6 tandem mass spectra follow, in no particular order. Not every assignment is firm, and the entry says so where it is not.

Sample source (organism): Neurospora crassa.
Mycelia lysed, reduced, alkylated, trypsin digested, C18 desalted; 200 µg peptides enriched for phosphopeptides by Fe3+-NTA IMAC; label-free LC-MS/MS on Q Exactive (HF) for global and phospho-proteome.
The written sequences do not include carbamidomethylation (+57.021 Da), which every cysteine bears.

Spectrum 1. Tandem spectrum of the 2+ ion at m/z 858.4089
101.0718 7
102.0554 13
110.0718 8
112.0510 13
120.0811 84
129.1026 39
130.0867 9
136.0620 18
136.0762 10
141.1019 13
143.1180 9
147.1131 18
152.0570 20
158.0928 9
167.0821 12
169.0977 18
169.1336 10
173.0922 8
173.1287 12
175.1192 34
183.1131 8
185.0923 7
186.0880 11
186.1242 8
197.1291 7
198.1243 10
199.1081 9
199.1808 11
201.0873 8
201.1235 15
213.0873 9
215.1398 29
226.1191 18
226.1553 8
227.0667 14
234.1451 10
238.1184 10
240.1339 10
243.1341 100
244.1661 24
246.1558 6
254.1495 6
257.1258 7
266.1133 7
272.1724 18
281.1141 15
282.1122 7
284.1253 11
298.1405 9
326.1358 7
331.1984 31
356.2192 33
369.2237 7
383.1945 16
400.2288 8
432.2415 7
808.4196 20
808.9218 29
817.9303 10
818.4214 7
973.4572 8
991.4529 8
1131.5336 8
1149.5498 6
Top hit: LELLSAS[Phospho]STSSQTPSK
Confidence: 0.25
Runners-up: LELLSASS[Phospho]TSSQTPSK (0.20); LELLSASSTSS[Phospho]QTPSK (0.15); LELLSASSTS[Phospho]SQTPSK (0.15)
The fragments leave the site open.
What each peak is for the leading candidate:
101.0718 7 Imm-Q
102.0554 13 Imm-E
110.0718 8 none
112.0510 13 none
120.0811 84 none
129.1026 39 y1-18
130.0867 9 y1-17
136.0620 18 none
136.0762 10 none
141.1019 13 none
143.1180 9 none
147.1131 18 y1
152.0570 20 none
158.0928 9 none
167.0821 12 none
169.0977 18 none
169.1336 10 none
173.0922 8 none
173.1287 12 none
175.1192 34 none
183.1131 8 none
185.0923 7 none
186.0880 11 none
186.1242 8 none
197.1291 7 none
198.1243 10 none
199.1081 9 none
199.1808 11 none
201.0873 8 none
201.1235 15 none
213.0873 9 none
215.1398 29 a2
226.1191 18 none
226.1553 8 none
227.0667 14 none
234.1451 10 y2
238.1184 10 none
240.1339 10 none
243.1341 100 b2
244.1661 24 none
246.1558 6 none
254.1495 6 none
257.1258 7 none
266.1133 7 none
272.1724 18 none
281.1141 15 none
282.1122 7 none
284.1253 11 none
298.1405 9 none
326.1358 7 none
331.1984 31 y3
356.2192 33 b3
369.2237 7 none
383.1945 16 none
400.2288 8 none
432.2415 7 y4
808.4196 20 none
808.9218 29 none
817.9303 10 none
818.4214 7 none
973.4572 8 none
991.4529 8 none
1131.5336 8 none
1149.5498 6 y12-98

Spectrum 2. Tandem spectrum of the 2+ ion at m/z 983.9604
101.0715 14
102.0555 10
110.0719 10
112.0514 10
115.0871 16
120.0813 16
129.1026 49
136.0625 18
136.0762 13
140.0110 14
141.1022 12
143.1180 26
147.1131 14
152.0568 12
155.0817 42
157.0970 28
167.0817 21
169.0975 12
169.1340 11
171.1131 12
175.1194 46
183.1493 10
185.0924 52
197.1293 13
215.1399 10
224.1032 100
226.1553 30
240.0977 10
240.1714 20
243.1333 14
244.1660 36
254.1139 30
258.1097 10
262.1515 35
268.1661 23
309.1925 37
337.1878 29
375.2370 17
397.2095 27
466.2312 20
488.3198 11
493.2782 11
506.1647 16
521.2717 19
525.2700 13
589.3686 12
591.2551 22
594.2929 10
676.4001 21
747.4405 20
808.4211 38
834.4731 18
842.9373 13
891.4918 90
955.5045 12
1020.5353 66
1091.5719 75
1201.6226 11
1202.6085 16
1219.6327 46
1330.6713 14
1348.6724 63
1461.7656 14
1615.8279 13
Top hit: SPS[Phospho]PGIEQAEGSASTLLSR
Confidence: 0.95
Error: +0.9 ppm
Intensity explained: 65%
What each peak is:
101.0715 14 Imm-Q
102.0555 10 Imm-E
110.0719 10 none
112.0514 10 none
115.0871 16 none
120.0813 16 none
129.1026 49 none
136.0625 18 none
136.0762 13 none
140.0110 14 none
141.1022 12 none
143.1180 26 int. GI-28
147.1131 14 none
152.0568 12 none
155.0817 42 int. PG
157.0970 28 a2
167.0817 21 b2-18
169.0975 12 none
169.1340 11 none
171.1131 12 int. GI
175.1194 46 y1
183.1493 10 none
185.0924 52 b2
197.1293 13 int. TL-18
215.1399 10 int. TL
224.1032 100 none
226.1553 30 none
240.0977 10 int. EQ-18
240.1714 20 none
243.1333 14 int. IE
244.1660 36 none
254.1139 30 b3-98
258.1097 10 int. EQ
262.1515 35 y2
268.1661 23 int. PGI
309.1925 37 none
337.1878 29 none
375.2370 17 y3
397.2095 27 int. PGIE
466.2312 20 none
488.3198 11 y4
493.2782 11 none
506.1647 16 b5
521.2717 19 b6-98
525.2700 13 int. PGIEQ
589.3686 12 y5
591.2551 22 none
594.2929 10 none
676.4001 21 y6
747.4405 20 y7
808.4211 38 y16^2
834.4731 18 y8
842.9373 13 y17-98^2
891.4918 90 y9
955.5045 12 none
1020.5353 66 y10
1091.5719 75 y11
1201.6226 11 y12-18
1202.6085 16 y12-17
1219.6327 46 y12
1330.6713 14 y13-18
1348.6724 63 y13
1461.7656 14 y14
1615.8279 13 y16

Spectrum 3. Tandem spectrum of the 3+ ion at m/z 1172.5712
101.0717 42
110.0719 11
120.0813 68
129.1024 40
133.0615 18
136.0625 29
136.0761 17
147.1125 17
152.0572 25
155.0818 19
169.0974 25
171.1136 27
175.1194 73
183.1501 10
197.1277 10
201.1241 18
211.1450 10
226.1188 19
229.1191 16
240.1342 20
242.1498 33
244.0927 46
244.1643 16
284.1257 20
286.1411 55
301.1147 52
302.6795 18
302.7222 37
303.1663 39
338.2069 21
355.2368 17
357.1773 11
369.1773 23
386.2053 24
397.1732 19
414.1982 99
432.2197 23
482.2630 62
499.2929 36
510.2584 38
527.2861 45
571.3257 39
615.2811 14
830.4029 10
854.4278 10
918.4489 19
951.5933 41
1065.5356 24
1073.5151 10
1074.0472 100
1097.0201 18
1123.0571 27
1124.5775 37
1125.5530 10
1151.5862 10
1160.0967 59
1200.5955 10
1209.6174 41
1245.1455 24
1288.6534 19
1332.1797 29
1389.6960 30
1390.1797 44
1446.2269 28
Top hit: LGDQLLDSSAVATPLTGAGGSSTFSLVTRNS[Phospho]QER
Confidence: 0.55
Runners-up: LGDQLLDSSAVATPLTGAGGSSTFS[Phospho]LVTRNSQER (0.10); LGDQLLDSSAVATPLTGAGGSS[Phospho]TFSLVTRNSQER (0.10); LGDQLLDSSAVATPLTGAGGS[Phospho]STFSLVTRNSQER (0.10)
The fragments leave the site open.
What each peak is for the leading candidate:
101.0717 42 Imm-Q
110.0719 11 none
120.0813 68 Imm-F
129.1024 40 none
133.0615 18 none
136.0625 29 none
136.0761 17 none
147.1125 17 none
152.0572 25 none
155.0818 19 none
169.0974 25 none
171.1136 27 b2
175.1194 73 y1
183.1501 10 int. PL-28
197.1277 10 none
201.1241 18 int. SL
211.1450 10 int. PL
226.1188 19 none
229.1191 16 int. LD
240.1342 20 none
242.1498 33 int. QL
244.0927 46 int. DQ
244.1643 16 none
284.1257 20 none
286.1411 55 b3
301.1147 52 int. GDQ
302.6795 18 none
302.7222 37 none
303.1663 39 none
338.2069 21 none
355.2368 17 int. QLL
357.1773 11 int. DQL
369.1773 23 none
386.2053 24 a4
397.1732 19 b4-17
414.1982 99 b4
432.2197 23 y3
482.2630 62 none
499.2929 36 a5
510.2584 38 b5-17
527.2861 45 b5
571.3257 39 none
615.2811 14 y5-98
830.4029 10 none
854.4278 10 y16-98^2
918.4489 19 y18-98^2
951.5933 41 none
1065.5356 24 none
1073.5151 10 none
1074.0472 100 y21-98^2
1097.0201 18 none
1123.0571 27 none
1124.5775 37 y22-98^2
1125.5530 10 none
1151.5862 10 none
1160.0967 59 y23-98^2
1200.5955 10 none
1209.6174 41 y24-98^2
1245.1455 24 y25-98^2
1288.6534 19 y26-98^2
1332.1797 29 y27-98^2
1389.6960 30 y28-98^2
1390.1797 44 y28-98^2 isotope
1446.2269 28 y29-98^2

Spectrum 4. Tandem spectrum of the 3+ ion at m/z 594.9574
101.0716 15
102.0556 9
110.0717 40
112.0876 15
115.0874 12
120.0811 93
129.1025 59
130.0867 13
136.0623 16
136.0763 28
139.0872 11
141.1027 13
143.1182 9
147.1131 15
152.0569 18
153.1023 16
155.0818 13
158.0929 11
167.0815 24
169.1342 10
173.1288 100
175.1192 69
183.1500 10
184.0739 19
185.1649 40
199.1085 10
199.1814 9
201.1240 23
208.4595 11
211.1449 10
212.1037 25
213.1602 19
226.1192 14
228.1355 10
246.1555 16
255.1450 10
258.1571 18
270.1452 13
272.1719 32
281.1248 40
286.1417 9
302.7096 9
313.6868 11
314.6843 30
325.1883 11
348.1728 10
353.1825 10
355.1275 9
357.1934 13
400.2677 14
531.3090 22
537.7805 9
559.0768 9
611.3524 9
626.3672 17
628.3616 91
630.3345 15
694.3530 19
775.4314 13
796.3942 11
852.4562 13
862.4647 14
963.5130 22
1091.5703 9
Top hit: SIS[Phospho]PNLQTSFPMKPR
Confidence: 0.95
Error: -1.8 ppm
Intensity explained: 50%
What each peak is:
101.0716 15 Imm-Q
102.0556 9 none
110.0717 40 none
112.0876 15 Imm-R-17
115.0874 12 none
120.0811 93 Imm-F
129.1025 59 none
130.0867 13 none
136.0623 16 none
136.0763 28 none
139.0872 11 none
141.1027 13 none
143.1182 9 none
147.1131 15 none
152.0569 18 none
153.1023 16 none
155.0818 13 none
158.0929 11 y1-17
167.0815 24 none
169.1342 10 none
173.1288 100 a2
175.1192 69 y1
183.1500 10 none
184.0739 19 none
185.1649 40 none
199.1085 10 none
199.1814 9 none
201.1240 23 b2
208.4595 11 none
211.1449 10 none
212.1037 25 int. PN
213.1602 19 none
226.1192 14 none
228.1355 10 int. NL
246.1555 16 none
255.1450 10 y2-17
258.1571 18 none
270.1452 13 b3-98
272.1719 32 y2
281.1248 40 none
286.1417 9 none
302.7096 9 none
313.6868 11 none
314.6843 30 y5^2
325.1883 11 int. PNL
348.1728 10 none
353.1825 10 none
355.1275 9 none
357.1934 13 int. PMK
400.2677 14 y3
531.3090 22 y4
537.7805 9 y9-17^2
559.0768 9 none
611.3524 9 none
626.3672 17 none
628.3616 91 y5
630.3345 15 none
694.3530 19 none
775.4314 13 y6
796.3942 11 none
852.4562 13 none
862.4647 14 y7
963.5130 22 y8
1091.5703 9 y9

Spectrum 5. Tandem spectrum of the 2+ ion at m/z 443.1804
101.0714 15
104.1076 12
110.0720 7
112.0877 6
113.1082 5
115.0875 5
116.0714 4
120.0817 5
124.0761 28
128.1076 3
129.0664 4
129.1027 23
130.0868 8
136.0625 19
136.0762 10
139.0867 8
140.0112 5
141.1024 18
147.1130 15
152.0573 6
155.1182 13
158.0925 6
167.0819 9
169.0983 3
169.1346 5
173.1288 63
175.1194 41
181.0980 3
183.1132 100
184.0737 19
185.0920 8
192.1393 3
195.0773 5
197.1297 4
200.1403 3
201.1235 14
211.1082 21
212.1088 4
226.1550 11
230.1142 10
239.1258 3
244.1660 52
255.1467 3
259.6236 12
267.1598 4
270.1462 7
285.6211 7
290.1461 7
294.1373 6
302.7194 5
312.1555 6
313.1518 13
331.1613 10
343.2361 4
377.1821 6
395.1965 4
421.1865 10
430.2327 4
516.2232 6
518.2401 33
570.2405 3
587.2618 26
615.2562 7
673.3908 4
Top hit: SLS[Phospho]PMDR
Confidence: 0.98
Error: -0.1 ppm
Intensity explained: 41%
What each peak is:
101.0714 15 none
104.1076 12 none
110.0720 7 none
112.0877 6 Imm-R-17
113.1082 5 none
115.0875 5 none
116.0714 4 none
120.0817 5 none
124.0761 28 none
128.1076 3 none
129.0664 4 none
129.1027 23 none
130.0868 8 none
136.0625 19 none
136.0762 10 none
139.0867 8 none
140.0112 5 none
141.1024 18 none
147.1130 15 none
152.0573 6 none
155.1182 13 none
158.0925 6 y1-17
167.0819 9 none
169.0983 3 none
169.1346 5 none
173.1288 63 a2
175.1194 41 y1
181.0980 3 none
183.1132 100 b2-18
184.0737 19 none
185.0920 8 none
192.1393 3 none
195.0773 5 none
197.1297 4 none
200.1403 3 none
201.1235 14 b2
211.1082 21 none
212.1088 4 none
226.1550 11 none
230.1142 10 none
239.1258 3 none
244.1660 52 none
255.1467 3 none
259.6236 12 y4^2
267.1598 4 none
270.1462 7 b3-98
285.6211 7 none
290.1461 7 y2
294.1373 6 y5-98^2
302.7194 5 none
312.1555 6 none
313.1518 13 none
331.1613 10 none
343.2361 4 none
377.1821 6 none
395.1965 4 none
421.1865 10 y3
430.2327 4 none
516.2232 6 none
518.2401 33 y4
570.2405 3 none
587.2618 26 y5-98
615.2562 7 none
673.3908 4 none

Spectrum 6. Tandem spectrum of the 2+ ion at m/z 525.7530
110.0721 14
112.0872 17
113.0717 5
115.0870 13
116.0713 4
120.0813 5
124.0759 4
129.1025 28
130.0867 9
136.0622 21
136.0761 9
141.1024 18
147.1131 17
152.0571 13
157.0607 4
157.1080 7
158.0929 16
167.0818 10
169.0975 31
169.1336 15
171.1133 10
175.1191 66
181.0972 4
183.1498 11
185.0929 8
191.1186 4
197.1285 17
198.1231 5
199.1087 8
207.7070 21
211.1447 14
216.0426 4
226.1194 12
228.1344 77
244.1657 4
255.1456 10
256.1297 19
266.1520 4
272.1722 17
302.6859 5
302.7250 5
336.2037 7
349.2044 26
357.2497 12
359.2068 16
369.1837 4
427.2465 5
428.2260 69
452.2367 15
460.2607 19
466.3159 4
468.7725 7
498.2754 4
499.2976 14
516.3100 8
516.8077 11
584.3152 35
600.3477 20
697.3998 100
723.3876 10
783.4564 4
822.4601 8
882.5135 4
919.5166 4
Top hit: SS[Phospho]VPTLNPR
Confidence: 0.65
Runners-up: S[Phospho]SVPTLNPR (0.30)
The fragments leave the site open.
What each peak is for the leading candidate:
110.0721 14 none
112.0872 17 Imm-R-17
113.0717 5 none
115.0870 13 none
116.0713 4 none
120.0813 5 none
124.0759 4 none
129.1025 28 none
130.0867 9 none
136.0622 21 none
136.0761 9 none
141.1024 18 none
147.1131 17 none
152.0571 13 none
157.0607 4 b2-98
157.1080 7 y1-18
158.0929 16 y1-17
167.0818 10 none
169.0975 31 none
169.1336 15 none
171.1133 10 none
175.1191 66 y1
181.0972 4 none
183.1498 11 none
185.0929 8 none
191.1186 4 none
197.1285 17 none
198.1231 5 none
199.1087 8 none
207.7070 21 none
211.1447 14 none
216.0426 4 none
226.1194 12 none
228.1344 77 none
244.1657 4 none
255.1456 10 y2-17
256.1297 19 b3-98
266.1520 4 none
272.1722 17 y2
302.6859 5 none
302.7250 5 none
336.2037 7 none
349.2044 26 y6^2
357.2497 12 none
359.2068 16 none
369.1837 4 none
427.2465 5 none
428.2260 69 none
452.2367 15 none
460.2607 19 none
466.3159 4 none
468.7725 7 none
498.2754 4 none
499.2976 14 y4
516.3100 8 none
516.8077 11 none
584.3152 35 none
600.3477 20 y5
697.3998 100 y6
723.3876 10 none
783.4564 4 none
822.4601 8 none
882.5135 4 none
919.5166 4 none